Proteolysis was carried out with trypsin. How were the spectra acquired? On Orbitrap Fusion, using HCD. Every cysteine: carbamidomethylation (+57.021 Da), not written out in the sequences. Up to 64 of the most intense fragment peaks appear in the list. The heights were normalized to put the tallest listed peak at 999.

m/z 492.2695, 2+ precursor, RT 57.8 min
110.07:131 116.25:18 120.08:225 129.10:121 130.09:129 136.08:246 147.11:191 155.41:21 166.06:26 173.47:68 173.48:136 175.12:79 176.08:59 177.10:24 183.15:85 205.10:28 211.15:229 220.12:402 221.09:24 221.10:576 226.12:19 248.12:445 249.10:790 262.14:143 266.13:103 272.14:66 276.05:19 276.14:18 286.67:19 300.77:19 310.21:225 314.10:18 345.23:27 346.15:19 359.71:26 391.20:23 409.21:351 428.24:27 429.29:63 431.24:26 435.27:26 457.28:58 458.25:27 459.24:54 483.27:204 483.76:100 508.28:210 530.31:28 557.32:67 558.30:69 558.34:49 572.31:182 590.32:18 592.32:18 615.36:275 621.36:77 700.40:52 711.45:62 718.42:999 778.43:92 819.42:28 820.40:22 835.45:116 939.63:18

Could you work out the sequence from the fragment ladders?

The neutral mass calculated from the precursor m/z 492.2695 and charge 2+ is 982.524 Da.

The y ions, taken from the C-terminus, build up from water plus a proton (19.018):
y1 147.11: +128.09 = K
y2 262.14: +115.03 = D
y3 409.21: +147.07 = F
y4 508.28: +99.07 = V
y5 621.36: +113.08 = L/I
y6 718.42: +97.06 = P
Remaining mass between the last y ion and MH+: 265.11 = possibly H + Q (order not shown)

Sequence with mass gaps: <gap 265.11>PLVFDK. L = Leu or Ile.

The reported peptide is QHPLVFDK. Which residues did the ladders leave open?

The gap of 265.11 is QH, calculated 265.117.
Its calculated mass is 982.524 Da, and the precursor gives 982.524.

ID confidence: 99%
Fragment assignments: 718.42 y6, 249.10 b2-NH3, 248.12 b2-H2O, 409.21 y3, 211.15 internal PL, 120.08 imm. F, 310.21 internal PLV, 508.28 y4, 483.27 prec-H2O++, 147.11 y1, 572.31 internal PLVFD, 262.14 y2, 110.07 imm. H, 130.09 y1-NH3, 129.10 y1-H2O, 266.13 b2, 483.76 prec-NH3++, 183.15 internal PL-CO, 621.36 y5, 558.30 b5-NH3, 557.32 b5-H2O, 457.28 internal PLVF, 459.24 b4-NH3, 700.40 y6-H2O, 819.42 b7-H2O, 428.24 y7++, 458.25 b4-H2O, 359.71 y6++, 391.20 y3-H2O, 820.40 b7-NH3, 346.15 b3-NH3